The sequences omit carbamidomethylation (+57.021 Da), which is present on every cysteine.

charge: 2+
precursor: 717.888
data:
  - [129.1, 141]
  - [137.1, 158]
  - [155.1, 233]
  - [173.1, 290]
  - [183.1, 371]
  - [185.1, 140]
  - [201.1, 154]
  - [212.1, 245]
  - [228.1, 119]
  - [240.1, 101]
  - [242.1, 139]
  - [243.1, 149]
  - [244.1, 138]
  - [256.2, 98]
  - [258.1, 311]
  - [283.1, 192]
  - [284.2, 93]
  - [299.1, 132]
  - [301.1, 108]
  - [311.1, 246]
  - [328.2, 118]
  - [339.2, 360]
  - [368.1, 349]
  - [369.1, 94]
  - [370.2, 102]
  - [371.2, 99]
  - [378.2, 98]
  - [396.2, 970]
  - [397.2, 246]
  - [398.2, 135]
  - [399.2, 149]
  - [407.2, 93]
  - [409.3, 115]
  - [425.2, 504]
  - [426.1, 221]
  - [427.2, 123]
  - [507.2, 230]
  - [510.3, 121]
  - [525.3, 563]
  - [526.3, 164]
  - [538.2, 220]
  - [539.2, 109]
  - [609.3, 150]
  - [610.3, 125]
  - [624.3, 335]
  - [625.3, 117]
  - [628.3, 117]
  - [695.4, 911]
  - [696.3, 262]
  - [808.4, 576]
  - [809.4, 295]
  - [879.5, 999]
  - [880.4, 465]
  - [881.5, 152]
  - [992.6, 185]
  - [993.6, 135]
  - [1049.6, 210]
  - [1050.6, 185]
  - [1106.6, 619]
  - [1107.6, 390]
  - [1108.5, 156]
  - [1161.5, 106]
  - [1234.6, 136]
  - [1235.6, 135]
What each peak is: y1 155.1, y2 242.1, y3 339.2, y4 396.2, y5 525.3, y6 624.3, y7 695.4, y8 808.4, y9 879.5, y10 992.6, y11 1049.6, y12 1106.6, y14 1234.6, b2 201.1, b3 258.1, y1-H2O 137.1, y4-H2O 378.2, y5-H2O 507.2, b2-H2O 183.1, b3-H2O 240.1, b4-H2O 311.1, b5-H2O 368.1, b6-H2O 425.2, b7-H2O 538.2, b8-H2O 609.3, a2 173.1, a4 301.1, b5-H2O M+1 369.1, y4 M+1 397.2, y5 M+1 526.3, y6 M+1 625.3, y7 M+1 696.3, y8 M+1 809.4, y9 M+1 880.4, y10 M+1 993.6, y12 M+1 1107.6
Peptide candidates:
- EAGAGGLAIAVEGPSK[Label:13C(6)15N(2)] (99%)
Mods: a heavy SILAC label on K16 | Elemental formula: C55[13C]6H103N15[15N]2O22 | Theoretical neutral mass: 1433.7606 Da | Matched intensity: 75% | Bond coverage: 14 of 15 | Protein's organism: Homo sapiens | Observed mass: 1433.761 Da | Order not fixed by the main ion series: E1-A2

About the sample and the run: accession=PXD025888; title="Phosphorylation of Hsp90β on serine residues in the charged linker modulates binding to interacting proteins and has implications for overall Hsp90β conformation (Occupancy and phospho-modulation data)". The sample analysed here came from Homo sapiens. The experiment used Orbitrap Fusion as its mass spectrometer. Fragment m/z values are accurate only to about 0.5.